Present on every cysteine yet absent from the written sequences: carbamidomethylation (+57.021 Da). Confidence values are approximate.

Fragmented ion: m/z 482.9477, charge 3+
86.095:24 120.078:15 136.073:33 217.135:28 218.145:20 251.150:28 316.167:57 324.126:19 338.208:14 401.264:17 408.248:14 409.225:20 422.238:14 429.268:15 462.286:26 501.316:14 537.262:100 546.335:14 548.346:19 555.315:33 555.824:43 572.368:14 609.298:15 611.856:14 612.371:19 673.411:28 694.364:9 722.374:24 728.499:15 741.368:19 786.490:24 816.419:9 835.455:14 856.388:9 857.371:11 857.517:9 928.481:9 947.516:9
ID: (pyro)-QLLGEHLTAILQK
Match confidence: strong, 90%
PTMs: cyclisation to pyroglutamate on the N-terminus
Monoisotopic mass: 1445.8242 Da
Error: -2.0 ppm
Cleavages seen: 6 of 12
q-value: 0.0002
Fragment matches: {"86.095": "L/I immonium", "338.208": "b3", "462.286": "y8++", "555.315": "y10++", "572.368": "y5", "611.856": "y11++", "673.411": "y6", "786.490": "y7", "928.481": "b9-H2O"}

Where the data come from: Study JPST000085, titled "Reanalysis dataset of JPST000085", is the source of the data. Taxon: Homo sapiens. iPSC (585A1) protein digest analysed without prefractionation on a 2-m monolithic silica C18 capillary column, TripleTOF 5600; searched with ProteinPilot, X!Tandem and Comet against UniProt/Swiss-Prot human, 1% FDR. Experimental condition: strain: 585A1 induced pluripotent stem cell line; material: cells. Proteolysis was carried out with trypsin. Data were collected on TripleTOF 5600.